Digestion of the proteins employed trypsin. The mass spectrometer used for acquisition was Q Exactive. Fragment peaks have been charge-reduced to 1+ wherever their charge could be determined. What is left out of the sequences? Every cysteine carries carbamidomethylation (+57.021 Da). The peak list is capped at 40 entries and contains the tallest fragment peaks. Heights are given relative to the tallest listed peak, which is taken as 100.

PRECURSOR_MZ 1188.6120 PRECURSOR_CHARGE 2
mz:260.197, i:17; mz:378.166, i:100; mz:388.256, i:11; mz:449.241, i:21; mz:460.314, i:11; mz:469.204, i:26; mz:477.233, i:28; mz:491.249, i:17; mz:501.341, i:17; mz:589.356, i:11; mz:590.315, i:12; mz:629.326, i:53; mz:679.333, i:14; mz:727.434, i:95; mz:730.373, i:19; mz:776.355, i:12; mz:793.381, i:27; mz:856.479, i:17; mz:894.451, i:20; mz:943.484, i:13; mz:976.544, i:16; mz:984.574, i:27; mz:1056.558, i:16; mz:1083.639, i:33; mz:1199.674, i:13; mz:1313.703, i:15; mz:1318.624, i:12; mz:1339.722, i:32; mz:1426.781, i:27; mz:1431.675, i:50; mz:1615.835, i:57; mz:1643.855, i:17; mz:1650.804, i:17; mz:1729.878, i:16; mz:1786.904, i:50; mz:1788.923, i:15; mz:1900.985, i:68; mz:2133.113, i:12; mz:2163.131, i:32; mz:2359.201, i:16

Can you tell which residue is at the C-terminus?
K = lysine.

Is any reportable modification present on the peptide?
Negative.

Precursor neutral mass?
Evaluating 2 × (m/z − 1.00728) gives 2375.209 Da.

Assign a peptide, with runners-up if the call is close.
- VDYVLGSSELDDVKEPEIQLK - 99%

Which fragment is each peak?
260.197 y2+; 378.166 b3+; 388.256 y3+; 449.241 a4+; 477.233 b4+; 491.249 int DYVL; 501.341 y4+; 590.315 b5+; 629.326 b6-H2O+; 727.434 y6+; 856.479 y7+; 984.574 y8+; 1083.639 y9+; 1313.703 y11+; 1426.781 y12+; 1729.878 y15+; 1786.904 y16+